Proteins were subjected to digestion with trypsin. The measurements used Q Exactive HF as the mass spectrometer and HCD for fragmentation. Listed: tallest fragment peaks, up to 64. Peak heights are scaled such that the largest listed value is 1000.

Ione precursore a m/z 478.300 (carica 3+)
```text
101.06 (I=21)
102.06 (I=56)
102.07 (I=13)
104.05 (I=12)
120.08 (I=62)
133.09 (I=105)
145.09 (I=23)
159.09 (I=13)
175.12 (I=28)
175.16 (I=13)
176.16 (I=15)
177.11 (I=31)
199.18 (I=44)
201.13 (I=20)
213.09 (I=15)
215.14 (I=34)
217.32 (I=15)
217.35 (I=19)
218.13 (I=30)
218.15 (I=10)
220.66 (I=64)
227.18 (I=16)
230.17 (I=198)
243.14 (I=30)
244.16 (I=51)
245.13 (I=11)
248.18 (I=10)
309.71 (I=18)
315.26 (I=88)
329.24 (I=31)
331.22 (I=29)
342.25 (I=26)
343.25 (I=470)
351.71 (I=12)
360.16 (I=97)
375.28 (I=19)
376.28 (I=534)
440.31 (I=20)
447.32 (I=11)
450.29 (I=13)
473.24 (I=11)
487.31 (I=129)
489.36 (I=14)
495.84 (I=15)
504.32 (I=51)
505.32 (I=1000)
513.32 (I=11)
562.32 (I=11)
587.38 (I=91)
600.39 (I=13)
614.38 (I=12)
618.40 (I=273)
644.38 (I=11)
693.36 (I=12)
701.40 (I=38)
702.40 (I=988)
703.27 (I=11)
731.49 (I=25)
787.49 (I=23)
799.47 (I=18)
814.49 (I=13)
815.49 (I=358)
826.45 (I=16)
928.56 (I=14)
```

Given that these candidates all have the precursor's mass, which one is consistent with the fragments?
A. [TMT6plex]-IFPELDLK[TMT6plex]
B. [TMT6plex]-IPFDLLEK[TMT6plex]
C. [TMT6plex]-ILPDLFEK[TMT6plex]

B, i.e. [TMT6plex]-IPFDLLEK[TMT6plex].

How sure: confident, 99%
Fragment matches: 376.28 = y1, 505.32 = y2, 618.40 = y3, 309.71 = y3^2, 731.49 = y4, 343.25 = b1, 440.31 = b2, 587.38 = b3, 702.40 = b4, 815.49 = b5, 928.56 = b6, 487.31 = y2-18, 244.16 = y2-18^2, 600.39 = y3-18, 315.26 = a1, 787.49 = a5, 199.18 = internal-LL-28, 215.14 = internal-LE-28, 227.18 = internal-LL, 243.14 = internal-LE, 245.13 = internal-PF, 360.16 = internal-PFD, 473.24 = internal-PFDL, 102.06 = imm(E), 120.08 = imm(F), 230.17 = tag ion